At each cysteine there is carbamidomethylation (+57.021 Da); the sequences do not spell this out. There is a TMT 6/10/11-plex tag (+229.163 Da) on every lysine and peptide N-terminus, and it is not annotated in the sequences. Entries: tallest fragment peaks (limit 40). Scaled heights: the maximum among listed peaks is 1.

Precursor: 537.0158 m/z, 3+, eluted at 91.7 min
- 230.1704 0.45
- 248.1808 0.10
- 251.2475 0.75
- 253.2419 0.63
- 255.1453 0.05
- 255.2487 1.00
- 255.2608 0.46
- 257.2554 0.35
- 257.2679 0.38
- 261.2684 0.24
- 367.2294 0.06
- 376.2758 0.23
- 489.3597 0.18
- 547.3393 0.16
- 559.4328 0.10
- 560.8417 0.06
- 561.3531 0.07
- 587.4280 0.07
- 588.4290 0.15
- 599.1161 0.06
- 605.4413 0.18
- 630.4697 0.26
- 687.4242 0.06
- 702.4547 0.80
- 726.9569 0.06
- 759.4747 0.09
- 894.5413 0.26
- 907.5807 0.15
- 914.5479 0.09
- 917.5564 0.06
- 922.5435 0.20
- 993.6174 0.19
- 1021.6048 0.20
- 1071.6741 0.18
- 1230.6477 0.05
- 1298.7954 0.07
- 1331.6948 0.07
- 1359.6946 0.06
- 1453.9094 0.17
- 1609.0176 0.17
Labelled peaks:
m/z 376.2758: y1
m/z 489.3597: y2
m/z 588.4290: y3
m/z 907.5807: y6
m/z 587.4280: b1
m/z 702.4547: b2
m/z 759.4747: b3
m/z 922.5435: b4
m/z 1021.6048: b5
m/z 560.8417: b6 2+
m/z 559.4328: a1
m/z 894.5413: a4
m/z 993.6174: a5
m/z 230.1704: whole tag
Matches:
1. KN(deam)GYVVLK [confident, 99%]
Mods: deamidation on N2 | Formula: C67[13C]12H132N13[15N]3O18 | Calculated mass: 1608.0219 Da | Mass error: +2.3 ppm | Share of listed intensity explained: 35% | Cleavages seen: 7 of 7 | From protein: Eukaryotic translation initiation factor 5A (A0A3Q2D3X4) | Position in protein: 28-35 | Protein's organism: Cyprinodon variegatus | Order not shown by the fragments: none

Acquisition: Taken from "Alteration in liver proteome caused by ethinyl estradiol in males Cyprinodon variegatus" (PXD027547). The sample originates from Cyprinodon variegatus. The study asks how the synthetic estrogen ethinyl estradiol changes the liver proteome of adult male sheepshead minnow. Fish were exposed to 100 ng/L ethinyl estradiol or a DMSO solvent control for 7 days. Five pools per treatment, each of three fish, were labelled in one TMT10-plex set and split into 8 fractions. Conditions of this sample: run type: fraction series; material: liver; sex: male; TMT mix: 5 ethinyl estradiol 100 ng/L pools and 5 solvent control (DMSO) pools; time: 7 days exposure. Enzyme used for proteolysis: trypsin. Spectra were acquired on LTQ Orbitrap Elite.